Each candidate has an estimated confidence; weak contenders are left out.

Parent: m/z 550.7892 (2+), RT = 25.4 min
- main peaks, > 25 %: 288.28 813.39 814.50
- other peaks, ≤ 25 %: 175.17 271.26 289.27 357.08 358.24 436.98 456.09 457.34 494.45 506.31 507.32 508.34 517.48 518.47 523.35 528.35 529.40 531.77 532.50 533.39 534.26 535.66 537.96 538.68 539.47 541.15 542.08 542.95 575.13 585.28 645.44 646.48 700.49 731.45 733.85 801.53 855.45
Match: [+42.0106]-ADAGVKNDIR (99%)
Chemical formula: C45H77N15O17; Calculated mass: 1099.5622 Da; Precursor error: +1.5 ppm; Intensity explained: 74%; Bond coverage: 8 of 9; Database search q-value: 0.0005; Residues whose order the peaks leave open: N7-D8
Interpreted peaks:
175.17: y1
271.26: y2-NH3
288.28: y2
357.08: b4
358.24: b4 13C
436.98: y8++
494.45: y9++
517.48: y4
542.08: precursor-H2O++
645.44: y5
646.48: y5 13C
801.53: y7
813.39: b8
814.50: b8 13C

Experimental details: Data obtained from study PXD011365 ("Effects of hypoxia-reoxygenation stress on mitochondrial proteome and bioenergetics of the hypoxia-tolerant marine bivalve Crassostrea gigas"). The sample was taken from Magallana gigas. Experimental condition: material: gill mitochondria. Cleaved with trypsin. Frag. method: CID. Fragments were measured at unit resolution, so match them within 0.5 m/z.